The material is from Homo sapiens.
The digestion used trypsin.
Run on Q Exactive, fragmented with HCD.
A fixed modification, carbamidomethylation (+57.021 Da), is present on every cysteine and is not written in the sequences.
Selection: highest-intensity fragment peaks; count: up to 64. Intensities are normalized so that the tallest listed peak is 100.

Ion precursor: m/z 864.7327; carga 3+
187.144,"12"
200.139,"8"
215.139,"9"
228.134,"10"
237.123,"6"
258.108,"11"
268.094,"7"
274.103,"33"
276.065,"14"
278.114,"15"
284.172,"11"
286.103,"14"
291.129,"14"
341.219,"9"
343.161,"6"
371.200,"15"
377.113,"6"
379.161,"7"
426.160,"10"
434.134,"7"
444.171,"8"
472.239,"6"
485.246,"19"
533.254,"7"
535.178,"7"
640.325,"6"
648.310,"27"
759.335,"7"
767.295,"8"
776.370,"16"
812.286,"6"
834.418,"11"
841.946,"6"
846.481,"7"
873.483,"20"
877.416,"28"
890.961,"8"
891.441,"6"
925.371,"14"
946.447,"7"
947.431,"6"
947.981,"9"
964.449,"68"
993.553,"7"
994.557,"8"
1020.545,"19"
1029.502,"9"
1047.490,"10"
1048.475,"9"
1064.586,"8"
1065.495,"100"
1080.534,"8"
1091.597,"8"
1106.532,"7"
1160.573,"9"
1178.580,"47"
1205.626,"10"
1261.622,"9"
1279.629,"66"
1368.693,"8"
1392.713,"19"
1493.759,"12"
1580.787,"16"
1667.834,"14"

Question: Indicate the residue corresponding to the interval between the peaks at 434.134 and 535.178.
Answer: The gap comes to 101.044. The residue that fits is threonine (T), residue mass 101.048.

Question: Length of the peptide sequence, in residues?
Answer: It has 23 residues.

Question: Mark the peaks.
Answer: y2 +HK = 284.172; y3 +S = 371.200; y4 +N = 485.246; y5 +Y = 648.310; y6 +Q = 776.370; y7 +T = 877.416; y8 +S = 964.449; y9 +T = 1065.495; y9^2 = 533.254; y10 +L = 1178.580; y11 +T = 1279.629; y11^2 = 640.325; y12 +L = 1392.713; y13 +T = 1493.759; y14 +S = 1580.787; y15 +S = 1667.834; y15^2 = 834.418; y16^2 +L = 890.961; y17^2 +N = 947.981; y18^2 +Y = 1029.502; b3 +SAD = 274.103; b4 +C = 434.134; b5 +T = 535.178; b7 +YN = 812.286; b8 +L = 925.371; y6-NH3 = 759.335; y8-H2O = 946.447; y8-NH3 = 947.431; y9-H2O = 1047.490; y9-NH3 = 1048.475; y10-H2O = 1160.573; y11-H2O = 1261.622; internal TL-CO = 187.144; internal NL-CO = 200.139; internal TL = 215.139; internal NL = 228.134; internal DC = 276.065; internal YN = 278.114; internal DCT = 377.113; internal TYN = 379.161

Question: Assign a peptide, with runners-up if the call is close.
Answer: {"SADCTYNLSSTLTLTSTQYNSHK": "99%"}

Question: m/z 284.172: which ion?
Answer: You are looking at y2 at m/z 284.172, which corresponds to the last 2 residues (HK), charge 1+.